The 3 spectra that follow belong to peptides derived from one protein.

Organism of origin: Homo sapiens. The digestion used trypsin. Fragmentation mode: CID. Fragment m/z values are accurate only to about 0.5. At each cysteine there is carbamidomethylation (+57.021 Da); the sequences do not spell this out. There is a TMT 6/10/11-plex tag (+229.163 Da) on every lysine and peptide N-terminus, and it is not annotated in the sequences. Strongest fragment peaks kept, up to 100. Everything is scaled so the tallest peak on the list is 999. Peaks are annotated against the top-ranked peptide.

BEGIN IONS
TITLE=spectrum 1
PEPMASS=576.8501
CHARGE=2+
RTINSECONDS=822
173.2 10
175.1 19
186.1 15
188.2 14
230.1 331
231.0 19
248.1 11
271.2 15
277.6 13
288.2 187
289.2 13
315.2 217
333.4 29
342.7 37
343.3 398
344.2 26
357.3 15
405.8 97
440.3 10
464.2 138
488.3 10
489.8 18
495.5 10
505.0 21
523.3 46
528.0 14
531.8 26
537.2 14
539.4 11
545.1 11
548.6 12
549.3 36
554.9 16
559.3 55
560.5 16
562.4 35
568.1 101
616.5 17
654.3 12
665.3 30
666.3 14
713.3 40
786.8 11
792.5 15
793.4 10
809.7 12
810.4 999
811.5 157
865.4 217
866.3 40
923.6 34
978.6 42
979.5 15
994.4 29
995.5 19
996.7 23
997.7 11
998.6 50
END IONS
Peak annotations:
288.2,y2+
315.2,a1+
343.3,b1+
405.8,y7++
568.1,parent-H2O++
665.3,b4+
666.3,b4+ iso1
713.3,y6+
810.4,y7+
811.5,y7+ iso1
865.4,b6+
866.3,b6+ iso1
978.6,b7+
979.5,b7+ iso1
Peptide call: IPPQAELR
P(correct): 0.99

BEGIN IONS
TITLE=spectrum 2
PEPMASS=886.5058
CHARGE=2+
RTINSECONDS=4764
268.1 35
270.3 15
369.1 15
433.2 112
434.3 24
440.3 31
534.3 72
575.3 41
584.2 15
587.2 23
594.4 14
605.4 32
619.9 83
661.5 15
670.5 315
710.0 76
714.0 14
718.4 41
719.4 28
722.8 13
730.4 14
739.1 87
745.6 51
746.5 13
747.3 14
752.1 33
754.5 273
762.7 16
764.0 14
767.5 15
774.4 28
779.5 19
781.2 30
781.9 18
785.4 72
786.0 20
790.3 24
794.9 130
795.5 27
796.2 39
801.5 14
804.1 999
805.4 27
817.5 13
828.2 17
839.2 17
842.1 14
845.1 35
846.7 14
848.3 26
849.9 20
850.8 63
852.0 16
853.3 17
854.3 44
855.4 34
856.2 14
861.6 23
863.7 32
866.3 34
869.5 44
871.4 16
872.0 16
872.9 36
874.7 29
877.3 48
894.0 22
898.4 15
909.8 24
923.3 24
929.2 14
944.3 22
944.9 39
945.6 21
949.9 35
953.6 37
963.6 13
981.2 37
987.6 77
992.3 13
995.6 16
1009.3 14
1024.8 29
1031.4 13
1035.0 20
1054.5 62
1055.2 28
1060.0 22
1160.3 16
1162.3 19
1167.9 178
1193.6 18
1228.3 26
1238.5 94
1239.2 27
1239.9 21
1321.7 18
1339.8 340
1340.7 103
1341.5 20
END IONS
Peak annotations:
433.2,y4+
434.3,y4+ iso1
534.3,y5+
605.4,y6+
718.4,y7+
785.4,b5+
953.6,b7+
987.6,y10+
1054.5,b8+
1167.9,b9+
1238.5,b10+
1339.8,b11+
1340.7,b11+ iso1
Peptide call: IIEEAPATIATPAVF
P(correct): 0.99

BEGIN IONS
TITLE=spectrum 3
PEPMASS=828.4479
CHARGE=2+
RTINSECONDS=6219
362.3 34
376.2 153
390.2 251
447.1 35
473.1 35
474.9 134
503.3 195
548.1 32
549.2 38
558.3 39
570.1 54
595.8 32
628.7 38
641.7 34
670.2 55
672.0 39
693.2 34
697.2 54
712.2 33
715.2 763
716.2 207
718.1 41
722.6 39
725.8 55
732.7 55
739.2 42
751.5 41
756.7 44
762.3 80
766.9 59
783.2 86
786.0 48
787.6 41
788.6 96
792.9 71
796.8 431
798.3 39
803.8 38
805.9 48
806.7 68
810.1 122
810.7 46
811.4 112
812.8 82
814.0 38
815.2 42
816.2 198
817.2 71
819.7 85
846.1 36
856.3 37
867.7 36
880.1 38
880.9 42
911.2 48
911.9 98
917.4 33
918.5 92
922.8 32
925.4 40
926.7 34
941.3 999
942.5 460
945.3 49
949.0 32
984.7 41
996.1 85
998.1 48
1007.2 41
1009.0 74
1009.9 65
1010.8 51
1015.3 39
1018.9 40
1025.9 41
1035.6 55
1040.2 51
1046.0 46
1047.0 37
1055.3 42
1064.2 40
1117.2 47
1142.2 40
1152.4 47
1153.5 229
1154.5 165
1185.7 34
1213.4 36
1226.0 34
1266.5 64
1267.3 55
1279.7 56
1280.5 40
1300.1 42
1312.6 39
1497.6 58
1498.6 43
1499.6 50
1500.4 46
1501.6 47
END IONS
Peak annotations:
362.3,a1+
376.2,y1+
390.2,b1+
503.3,b2+
715.2,b4+
716.2,b4+ iso1
941.3,y6+
942.5,y6+ iso1
1153.5,y8+
1154.5,y8+ iso1
Peptide call: CLPDPFFSSK
P(correct): 0.95

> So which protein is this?
Acetyl-CoA carboxylase 1 (ACACA, Q13085).